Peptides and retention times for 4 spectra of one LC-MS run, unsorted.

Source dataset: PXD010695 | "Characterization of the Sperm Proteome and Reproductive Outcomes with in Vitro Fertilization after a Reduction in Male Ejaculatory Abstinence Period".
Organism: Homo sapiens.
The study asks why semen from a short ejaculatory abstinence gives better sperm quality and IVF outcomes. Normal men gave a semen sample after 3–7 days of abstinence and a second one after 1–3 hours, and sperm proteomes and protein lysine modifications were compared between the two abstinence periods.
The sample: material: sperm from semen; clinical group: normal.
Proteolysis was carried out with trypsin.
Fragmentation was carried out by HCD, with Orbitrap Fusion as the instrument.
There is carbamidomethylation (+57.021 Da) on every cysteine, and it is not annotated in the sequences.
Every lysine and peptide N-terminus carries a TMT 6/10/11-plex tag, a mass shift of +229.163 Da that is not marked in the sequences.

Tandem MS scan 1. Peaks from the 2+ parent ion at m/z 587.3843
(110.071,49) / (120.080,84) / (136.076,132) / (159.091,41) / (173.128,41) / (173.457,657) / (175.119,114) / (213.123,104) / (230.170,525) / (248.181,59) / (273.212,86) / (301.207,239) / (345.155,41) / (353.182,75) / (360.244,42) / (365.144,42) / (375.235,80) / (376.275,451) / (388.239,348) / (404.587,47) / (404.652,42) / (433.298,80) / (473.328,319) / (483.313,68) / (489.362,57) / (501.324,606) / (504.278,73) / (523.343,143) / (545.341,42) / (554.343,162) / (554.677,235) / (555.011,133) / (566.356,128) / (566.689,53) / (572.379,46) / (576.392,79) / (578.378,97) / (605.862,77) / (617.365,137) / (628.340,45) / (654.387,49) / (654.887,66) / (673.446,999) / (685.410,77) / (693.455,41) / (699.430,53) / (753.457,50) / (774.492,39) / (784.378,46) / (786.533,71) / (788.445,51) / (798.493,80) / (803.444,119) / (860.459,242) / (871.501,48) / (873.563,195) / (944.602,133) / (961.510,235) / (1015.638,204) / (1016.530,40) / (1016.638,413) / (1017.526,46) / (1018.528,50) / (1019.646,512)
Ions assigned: {"y1 +K": 376.275, "y2 +I": 489.362, "y3 +S": 576.392, "y4 +P": 673.446, "y5 +I": 786.533, "y6 +S": 873.563, "b1 +A": 301.207, "b2 +S": 388.239, "b3 +I": 501.324, "b5 +PS": 685.410, "b6 +I": 798.493, "b3-H2O": 483.313, "a1": 273.212, "a2": 360.244, "a3": 473.328, "precursor-H2O^2": 578.378, "cleaved tag": 230.170}
Proposed peptide: ASIPSIK
Certainty: 0.98
Could also be: -
Retention time: 39.2 min

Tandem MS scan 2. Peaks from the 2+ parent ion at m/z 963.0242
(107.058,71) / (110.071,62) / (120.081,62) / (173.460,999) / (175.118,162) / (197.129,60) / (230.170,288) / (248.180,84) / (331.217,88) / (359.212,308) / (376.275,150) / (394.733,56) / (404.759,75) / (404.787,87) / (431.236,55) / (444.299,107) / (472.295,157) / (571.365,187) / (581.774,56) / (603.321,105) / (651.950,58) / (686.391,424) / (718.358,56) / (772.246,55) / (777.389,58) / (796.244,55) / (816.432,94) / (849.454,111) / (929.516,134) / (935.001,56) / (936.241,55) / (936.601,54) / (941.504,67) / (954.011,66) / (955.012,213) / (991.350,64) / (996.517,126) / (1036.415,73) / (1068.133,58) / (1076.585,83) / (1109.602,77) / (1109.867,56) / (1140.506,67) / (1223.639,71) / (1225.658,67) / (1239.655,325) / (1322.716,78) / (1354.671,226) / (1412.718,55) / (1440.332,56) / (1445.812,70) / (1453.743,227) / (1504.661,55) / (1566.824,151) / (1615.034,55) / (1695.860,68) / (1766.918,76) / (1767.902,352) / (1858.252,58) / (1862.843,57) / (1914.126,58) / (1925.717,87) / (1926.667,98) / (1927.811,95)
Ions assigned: {"y1 +R": 175.118, "y4 +AQG": 431.236, "y6 +AT": 603.321, "y8 +NV": 816.432, "y9 +L": 929.516, "y10 +F": 1076.585, "y11 +Y": 1239.655, "y12 +D": 1354.671, "y13 +V": 1453.743, "y14 +L": 1566.824, "b1 +E": 359.212, "b2 +L": 472.295, "b3 +V": 571.365, "b4 +D": 686.391, "b5 +Y": 849.454, "b6 +F": 996.517, "b7 +L": 1109.602, "b8 +N": 1223.639, "b9 +V": 1322.716, "a1": 331.217, "a2": 444.299, "precursor-H2O^2": 954.011, "imm(F)": 120.081, "cleaved tag": 230.170}
Proposed peptide: ELVDYFLNVATAQGR
Certainty: 0.99
Could also be: -
Retention time: 37.0 min

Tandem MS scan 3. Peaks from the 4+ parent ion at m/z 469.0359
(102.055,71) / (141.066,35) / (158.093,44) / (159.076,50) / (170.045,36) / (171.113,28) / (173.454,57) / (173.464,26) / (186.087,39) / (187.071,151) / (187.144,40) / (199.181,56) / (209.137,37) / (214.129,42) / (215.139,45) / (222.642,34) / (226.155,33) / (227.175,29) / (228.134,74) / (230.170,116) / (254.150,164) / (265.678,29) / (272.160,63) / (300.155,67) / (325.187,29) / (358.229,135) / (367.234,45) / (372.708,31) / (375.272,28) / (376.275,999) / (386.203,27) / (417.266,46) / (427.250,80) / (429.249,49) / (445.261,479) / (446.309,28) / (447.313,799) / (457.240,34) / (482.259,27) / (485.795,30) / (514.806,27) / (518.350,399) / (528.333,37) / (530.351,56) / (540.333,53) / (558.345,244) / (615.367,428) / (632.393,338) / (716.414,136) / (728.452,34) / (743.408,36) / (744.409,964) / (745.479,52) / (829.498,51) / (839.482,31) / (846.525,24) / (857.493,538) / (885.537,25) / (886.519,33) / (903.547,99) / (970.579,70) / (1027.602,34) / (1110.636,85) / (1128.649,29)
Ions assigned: {"y1 +K": 376.275, "y2 +A": 447.313, "y3 +A": 518.350, "y4 +N": 632.393, "y5 +L": 745.479, "y6 +T": 846.525, "y7 +G": 903.547, "b1 +Q": 358.229, "b2 +S": 445.261, "b3 +L": 558.345, "b4 +G": 615.367, "b5 +E": 744.409, "b6 +L": 857.493, "b7 +I": 970.579, "b8 +G": 1027.602, "b9 +T": 1128.649, "y5-NH3": 728.452, "y6-NH3": 829.498, "y7-H2O": 885.537, "y7-NH3": 886.519, "b2-H2O": 427.250, "b3-H2O": 540.333, "b6-H2O": 839.482, "b9-H2O": 1110.636, "a2": 417.266, "a3": 530.351, "a5": 716.414, "GT-H2O internal": 141.066, "NA-CO internal": 158.093, "GT internal": 159.076, "LG internal": 171.113, "NA internal": 186.087, "GE internal": 187.071, "TL-CO internal": 187.144, "LI-CO internal": 199.181, "TL internal": 215.139, "LI internal": 227.175, "LN internal": 228.134, "IGT-H2O internal": 254.150, "IGT internal": 272.160, "LGE internal": 300.155, "GTLN internal": 386.203, "imm(E)": 102.055, "cleaved tag": 230.170}
Proposed peptide: QSLGELIGTLNAAK
Certainty: 0.99
Could also be: -
Retention time: 33.2 min

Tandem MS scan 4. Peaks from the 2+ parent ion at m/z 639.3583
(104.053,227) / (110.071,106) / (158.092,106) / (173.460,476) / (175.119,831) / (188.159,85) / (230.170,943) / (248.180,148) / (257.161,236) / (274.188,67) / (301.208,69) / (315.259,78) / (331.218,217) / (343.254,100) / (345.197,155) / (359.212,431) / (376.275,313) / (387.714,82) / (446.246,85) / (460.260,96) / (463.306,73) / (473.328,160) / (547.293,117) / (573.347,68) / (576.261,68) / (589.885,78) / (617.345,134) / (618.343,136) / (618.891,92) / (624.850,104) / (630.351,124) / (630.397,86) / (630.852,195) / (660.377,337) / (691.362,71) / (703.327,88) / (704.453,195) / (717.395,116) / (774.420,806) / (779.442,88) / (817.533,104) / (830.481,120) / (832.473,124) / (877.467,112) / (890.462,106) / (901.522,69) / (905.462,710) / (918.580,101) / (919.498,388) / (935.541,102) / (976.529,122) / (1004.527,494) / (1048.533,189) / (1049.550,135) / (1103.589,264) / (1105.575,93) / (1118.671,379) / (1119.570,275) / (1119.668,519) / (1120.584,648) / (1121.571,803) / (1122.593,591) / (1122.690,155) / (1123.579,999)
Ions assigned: {"y1 +R": 175.119, "y2 +V": 274.188, "y5 +NMV": 618.343, "y7 +TL": 832.473, "y8 +S": 919.498, "y8^2": 460.260, "b1 +E": 359.212, "b2 +S": 446.246, "b3 +T": 547.293, "b4 +L": 660.377, "b5 +N": 774.420, "b6 +M": 905.462, "b7 +V": 1004.527, "b8 +V": 1103.589, "y1-NH3": 158.092, "y2-NH3": 257.161, "a1": 331.218, "a6": 877.467, "a7": 976.529, "precursor-H2O^2": 630.351, "precursor-NH3^2": 630.852, "imm(M)": 104.053, "cleaved tag": 230.170}
Proposed peptide: ESTLNMVVR
Certainty: 0.99
Could also be: -
Retention time: 21.6 min